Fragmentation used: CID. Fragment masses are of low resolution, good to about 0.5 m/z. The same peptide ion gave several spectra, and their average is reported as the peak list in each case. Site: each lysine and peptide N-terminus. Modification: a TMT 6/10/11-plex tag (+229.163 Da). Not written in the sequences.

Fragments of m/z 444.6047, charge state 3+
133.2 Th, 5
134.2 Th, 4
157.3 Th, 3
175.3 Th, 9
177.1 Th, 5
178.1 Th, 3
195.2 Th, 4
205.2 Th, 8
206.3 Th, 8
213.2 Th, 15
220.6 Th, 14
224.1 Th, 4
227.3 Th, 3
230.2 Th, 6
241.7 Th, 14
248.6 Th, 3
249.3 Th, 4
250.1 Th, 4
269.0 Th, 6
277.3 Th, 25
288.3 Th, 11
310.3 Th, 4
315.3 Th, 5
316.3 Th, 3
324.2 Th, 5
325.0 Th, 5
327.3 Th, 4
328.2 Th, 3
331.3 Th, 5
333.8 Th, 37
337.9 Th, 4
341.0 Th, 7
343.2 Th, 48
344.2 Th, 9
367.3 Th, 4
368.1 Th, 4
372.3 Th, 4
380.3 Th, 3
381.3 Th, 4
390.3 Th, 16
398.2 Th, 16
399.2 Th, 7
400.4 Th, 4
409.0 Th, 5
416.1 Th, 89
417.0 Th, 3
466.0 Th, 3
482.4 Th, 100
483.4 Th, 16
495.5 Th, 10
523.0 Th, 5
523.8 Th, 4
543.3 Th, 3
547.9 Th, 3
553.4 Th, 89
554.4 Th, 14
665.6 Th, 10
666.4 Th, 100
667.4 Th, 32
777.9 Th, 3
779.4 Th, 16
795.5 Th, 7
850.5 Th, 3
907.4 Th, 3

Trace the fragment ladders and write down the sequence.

Precursor: m/z 444.6047; charge: 3+; neutral mass: 1330.792 Da.

y ladder as read from the C-terminus, with water plus a proton (19.018) as the base:
y1 175.3: +156.3 = R
y2 288.3: +113.0 = L/I
y4 482.4: +194.1 = a gap, perhaps G + H, or P + P
y5 553.4: +71.0 = A
y7 795.5: +242.1 = a gap, perhaps E + L/I, or N + Q
Step from the last y ion to MH+: 536.3 = a gap (residues unknown)

The b series goes from the N-terminus, and its starting value is a proton (1.007):
b1 343.2: +342.2 = L/I with the terminal +229.16
b 779.4: +436.2 = a gap (residues unknown)
b 850.5: +71.1 = A

From b 343.2, y 795.5 and the neutral mass: 194.1 = a gap, perhaps G + H, or P + P

Result: L(194.1 Da)(242.1 Da)A(194.1 Da)LR, incomplete where a mass is shown. Leu and Ile weigh the same, so both are written L.

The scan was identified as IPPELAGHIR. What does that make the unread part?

- PP: calculated 194.106, observed 194.1
- EL: calculated 242.127, observed 242.1
- GH: calculated 194.080, observed 194.1
Its calculated mass is 1330.792 Da, and the precursor gives 1330.792.

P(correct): 99%
Peak annotations: y1 175.3, y3(2+) 213.2, b2(2+) 220.6, y4(2+) 241.7, y5(2+) 277.3, y2 288.3, a1 315.3, y6(2+) 333.8, b1 343.2, b5(2+) 390.3, y7(2+) 398.2, y4 482.4, y4 13C 483.4, y9(2+) 495.5, b8(2+) 523.0, y5 553.4, y5 13C 554.4, y6 or b4 666.4, b5 779.4, y7 795.5, b6 850.5